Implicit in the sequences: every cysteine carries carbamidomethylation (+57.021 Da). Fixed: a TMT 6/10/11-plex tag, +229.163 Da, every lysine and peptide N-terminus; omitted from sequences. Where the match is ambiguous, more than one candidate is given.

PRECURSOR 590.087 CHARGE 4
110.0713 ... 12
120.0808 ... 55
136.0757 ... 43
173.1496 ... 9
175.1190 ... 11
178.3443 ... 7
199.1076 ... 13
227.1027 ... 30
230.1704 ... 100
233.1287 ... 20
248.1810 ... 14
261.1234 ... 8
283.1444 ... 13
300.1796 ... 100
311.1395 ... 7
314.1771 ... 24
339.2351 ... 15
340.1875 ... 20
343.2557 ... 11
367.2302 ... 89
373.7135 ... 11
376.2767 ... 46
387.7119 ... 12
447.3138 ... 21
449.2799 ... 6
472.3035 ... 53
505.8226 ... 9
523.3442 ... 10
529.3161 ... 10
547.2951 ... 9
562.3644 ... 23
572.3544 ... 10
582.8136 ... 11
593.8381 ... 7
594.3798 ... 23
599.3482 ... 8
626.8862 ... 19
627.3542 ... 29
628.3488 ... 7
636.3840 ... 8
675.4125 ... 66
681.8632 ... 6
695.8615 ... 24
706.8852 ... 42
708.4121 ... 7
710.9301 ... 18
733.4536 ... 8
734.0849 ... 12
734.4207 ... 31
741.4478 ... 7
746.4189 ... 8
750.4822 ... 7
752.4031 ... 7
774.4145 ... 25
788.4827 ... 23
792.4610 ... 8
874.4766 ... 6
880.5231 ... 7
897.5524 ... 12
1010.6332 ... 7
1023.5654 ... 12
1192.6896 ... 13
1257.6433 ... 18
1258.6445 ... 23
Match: HPYFYAPELLFFAKR
Confidence: high
Not ruled out: -
PTMs: only the fixed ones
Protein: Albumin (ALB, P02768)
Species: Homo sapiens
Measured neutral mass: 2356.319 Da
Peak labels:
mz,ion
110.0713,immonium H
120.0808,immonium F
136.0757,immonium Y
175.1190,y1
230.1704,cleaved tag
314.1771,b3^2
339.2351,a1
340.1875,int PEL
367.2302,b1
387.7119,b4^2
449.2799,y5^2
505.8226,y6^2
562.3644,y7^2
599.3482,a3
626.8862,y8^2
675.4125,y9^2
710.9301,y10^2
733.4536,y4-NH3
746.4189,a4
750.4822,y4
774.4145,b4
792.4610,y11^2
880.5231,y5-NH3
897.5524,y5
1010.6332,y6

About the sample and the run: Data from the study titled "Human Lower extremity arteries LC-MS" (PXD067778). Source species: Homo sapiens. Conditions of this sample: material: lower extremity artery. The digest was prepared with trypsin. The peptide ions were fragmented by HCD; the mass spectrometer was TripleTOF 5600.